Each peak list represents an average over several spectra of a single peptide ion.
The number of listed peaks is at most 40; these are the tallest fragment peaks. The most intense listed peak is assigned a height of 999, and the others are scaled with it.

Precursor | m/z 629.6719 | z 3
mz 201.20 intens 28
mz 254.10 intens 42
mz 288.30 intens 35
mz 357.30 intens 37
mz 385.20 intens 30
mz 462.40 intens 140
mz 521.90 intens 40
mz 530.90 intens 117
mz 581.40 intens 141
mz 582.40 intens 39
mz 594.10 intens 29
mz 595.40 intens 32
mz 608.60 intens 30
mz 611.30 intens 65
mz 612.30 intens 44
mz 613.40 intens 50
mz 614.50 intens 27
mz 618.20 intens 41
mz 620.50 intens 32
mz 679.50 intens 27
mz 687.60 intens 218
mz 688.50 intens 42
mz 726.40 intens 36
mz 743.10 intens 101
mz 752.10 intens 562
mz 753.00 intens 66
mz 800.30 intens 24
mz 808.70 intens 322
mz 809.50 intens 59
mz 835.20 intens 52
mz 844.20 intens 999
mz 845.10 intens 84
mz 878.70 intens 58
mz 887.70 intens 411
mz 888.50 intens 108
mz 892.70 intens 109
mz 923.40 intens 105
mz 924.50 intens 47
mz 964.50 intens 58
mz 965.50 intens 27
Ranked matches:
1) ISAIEVLTHPFFDELR - very high
PTMs: none; Formula: C88H135N21O25; Theoretical neutral mass: 1885.9938 Da; Share of listed intensity explained: 78%; Bond coverage: 10 of 15; Order not shown by the fragments: P10-E14, L15-R16
What each peak is: y2+ 288.30, y7+ 923.40, y7++ 462.40, y8++ 530.90, y9++ 581.40, y11++ 687.60, y12++ 752.10, y13++ 808.70, y14++ 844.20, y15++ 887.70, b2+ 201.20, b4+ 385.20, b6+ 613.40, b7+ 726.40, b9+ 964.50, y12-H2O++ 743.10, b3-H2O+ 254.10, b6-H2O+ 595.40, b6+ isotope 614.50, y7+ isotope 924.50, b9+ isotope 965.50

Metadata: Source organism: Schizosaccharomyces pombe. Fragmentation was carried out by CID. The fragment scans are low resolution (about ±0.5 m/z).